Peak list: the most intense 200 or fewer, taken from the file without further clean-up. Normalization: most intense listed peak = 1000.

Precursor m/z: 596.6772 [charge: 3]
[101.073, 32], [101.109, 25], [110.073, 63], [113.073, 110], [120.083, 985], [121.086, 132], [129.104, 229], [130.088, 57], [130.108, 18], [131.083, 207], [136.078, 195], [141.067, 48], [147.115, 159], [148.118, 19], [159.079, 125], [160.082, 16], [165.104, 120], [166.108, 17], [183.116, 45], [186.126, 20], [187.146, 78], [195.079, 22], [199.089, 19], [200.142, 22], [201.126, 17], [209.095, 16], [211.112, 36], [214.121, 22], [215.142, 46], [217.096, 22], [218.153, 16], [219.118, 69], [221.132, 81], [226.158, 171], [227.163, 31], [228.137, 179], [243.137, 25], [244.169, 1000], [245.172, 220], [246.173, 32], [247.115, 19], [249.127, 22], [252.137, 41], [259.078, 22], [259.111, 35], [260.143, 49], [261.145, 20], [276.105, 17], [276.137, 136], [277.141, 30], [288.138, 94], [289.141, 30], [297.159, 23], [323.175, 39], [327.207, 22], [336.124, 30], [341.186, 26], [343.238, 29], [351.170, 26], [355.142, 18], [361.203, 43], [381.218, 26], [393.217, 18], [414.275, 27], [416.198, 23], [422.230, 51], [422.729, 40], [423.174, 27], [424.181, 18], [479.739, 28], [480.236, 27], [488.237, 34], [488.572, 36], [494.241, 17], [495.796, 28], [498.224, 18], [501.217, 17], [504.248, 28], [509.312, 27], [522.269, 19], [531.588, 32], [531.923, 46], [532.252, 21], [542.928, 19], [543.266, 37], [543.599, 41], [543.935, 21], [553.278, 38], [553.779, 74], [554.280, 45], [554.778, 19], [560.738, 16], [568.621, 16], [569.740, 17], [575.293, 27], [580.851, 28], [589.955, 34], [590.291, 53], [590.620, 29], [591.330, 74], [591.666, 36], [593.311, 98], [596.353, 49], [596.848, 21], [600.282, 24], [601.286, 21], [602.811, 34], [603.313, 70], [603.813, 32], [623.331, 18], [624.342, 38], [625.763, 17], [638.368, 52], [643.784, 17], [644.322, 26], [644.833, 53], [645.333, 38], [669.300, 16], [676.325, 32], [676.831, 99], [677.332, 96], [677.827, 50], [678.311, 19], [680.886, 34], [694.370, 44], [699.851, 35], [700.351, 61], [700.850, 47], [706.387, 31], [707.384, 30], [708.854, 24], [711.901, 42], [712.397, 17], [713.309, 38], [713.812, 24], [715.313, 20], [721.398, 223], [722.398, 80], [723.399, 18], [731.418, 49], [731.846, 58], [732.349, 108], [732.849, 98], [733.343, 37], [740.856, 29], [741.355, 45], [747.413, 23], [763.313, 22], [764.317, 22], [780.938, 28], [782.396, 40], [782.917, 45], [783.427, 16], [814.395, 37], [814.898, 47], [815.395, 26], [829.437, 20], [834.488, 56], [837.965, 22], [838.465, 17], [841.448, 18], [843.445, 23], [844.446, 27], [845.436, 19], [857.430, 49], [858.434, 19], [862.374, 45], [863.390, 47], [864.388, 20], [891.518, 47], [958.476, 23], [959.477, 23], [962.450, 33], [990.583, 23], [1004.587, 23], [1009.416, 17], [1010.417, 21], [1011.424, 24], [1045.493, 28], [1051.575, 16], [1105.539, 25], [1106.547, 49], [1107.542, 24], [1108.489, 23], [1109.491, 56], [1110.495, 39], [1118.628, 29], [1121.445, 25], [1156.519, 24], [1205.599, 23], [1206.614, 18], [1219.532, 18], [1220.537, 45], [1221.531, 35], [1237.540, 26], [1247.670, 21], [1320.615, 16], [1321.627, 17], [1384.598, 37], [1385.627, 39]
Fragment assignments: y1 +K 147.115, y2 +A 218.153, y3 +Y 381.218, y4 +K 509.312, y5 +D 624.342, y6 +P 721.398, y6++ 361.203, y7 +I 834.488, y9 +GL 1004.587, y10 +N 1118.628, y11 +E 1247.670, y12++ +L 680.886, y13++ +T 731.418, y14++ +V 780.938, y15++ +N 837.965, b2 +IN 228.137, b3 +V 327.207, b8 841.448, y1-H2O 129.104, y1-NH3 130.088, y2-NH3 201.126, b2-NH3 211.112, a2 200.142, immonium K 101.109, immonium Y 136.078, y1-H2O isotope 130.108, y1 isotope 148.118, y6 isotope 722.398, y6 2nd isotope 723.399, y15++ isotope 838.465
Peptide candidates: {"INVTLENGLIPDKYAK": "probable"}
PTMs: none
Formula: C81H134N20O25
Error: +15.0 ppm
Share of listed intensity explained: 17%
Order taken from the database: none
Probably co-isolated: GTFQM[Oxidation]VFDHYEAVPK (3+, m/z 595.62): b2 159.079, y2 244.169, y3 343.238, y4 414.275, y6 706.387, y7 843.445, y8 958.476, y9 1105.539

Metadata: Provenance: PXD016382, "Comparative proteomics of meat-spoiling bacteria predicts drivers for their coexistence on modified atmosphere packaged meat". Protease: trypsin. The instrument was Q Exactive HF-X, and the fragmentation method was HCD.